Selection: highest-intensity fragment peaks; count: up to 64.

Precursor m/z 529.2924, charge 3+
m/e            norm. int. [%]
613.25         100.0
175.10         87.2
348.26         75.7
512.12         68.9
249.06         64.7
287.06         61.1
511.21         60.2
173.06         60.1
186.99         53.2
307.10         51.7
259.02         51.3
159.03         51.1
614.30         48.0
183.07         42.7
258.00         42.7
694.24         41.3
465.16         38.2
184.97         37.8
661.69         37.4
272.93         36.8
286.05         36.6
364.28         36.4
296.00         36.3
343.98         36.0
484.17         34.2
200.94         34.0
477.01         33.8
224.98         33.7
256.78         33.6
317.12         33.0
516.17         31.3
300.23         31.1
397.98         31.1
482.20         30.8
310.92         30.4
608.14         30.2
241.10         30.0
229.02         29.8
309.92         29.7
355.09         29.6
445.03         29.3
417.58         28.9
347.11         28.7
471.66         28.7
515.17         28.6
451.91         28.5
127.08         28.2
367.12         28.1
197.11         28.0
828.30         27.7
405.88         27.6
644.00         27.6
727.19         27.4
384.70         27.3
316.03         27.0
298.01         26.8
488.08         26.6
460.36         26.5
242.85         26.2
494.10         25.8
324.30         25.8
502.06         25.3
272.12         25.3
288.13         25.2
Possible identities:
1. M[Oxidation]TVPISITNPDLLR | 99%
Modifications: oxidation on M1
Chemical formula: C69H120N18O22S
Precursor mass error: +0.5 ppm
Explained intensity: 24%
Bond coverage: 10 of 13
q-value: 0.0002
Source protein: Acetyl-CoA carboxylase 2 (ACACB, O00763)
Residues: 1335-1348
Precursor neutral mass: 1584.855 Da
Fragment assignments:
* 175.10 = y1
* 516.17 = y4
* 613.25 = y5
* 727.19 = y6
* 828.30 = y7
* 471.66 = y8^2
* 515.17 = y9^2
* 249.06 = b2
* 348.26 = b3
* 445.03 = b4
* 405.88 = y7-H2O^2
* 614.30 = y5 iso1

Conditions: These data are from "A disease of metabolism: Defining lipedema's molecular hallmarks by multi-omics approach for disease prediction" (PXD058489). Sample species: Homo sapiens. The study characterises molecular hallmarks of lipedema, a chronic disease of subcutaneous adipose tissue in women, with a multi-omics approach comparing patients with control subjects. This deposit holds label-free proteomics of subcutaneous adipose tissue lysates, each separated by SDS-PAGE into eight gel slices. Sample details: run type: fraction series; material: subcutaneous adipose tissue; fraction: gel slice 1. The proteins were cleaved with trypsin. The instrument was Orbitrap Fusion Lumos. Expect fragment mass errors of up to 0.5 m/z.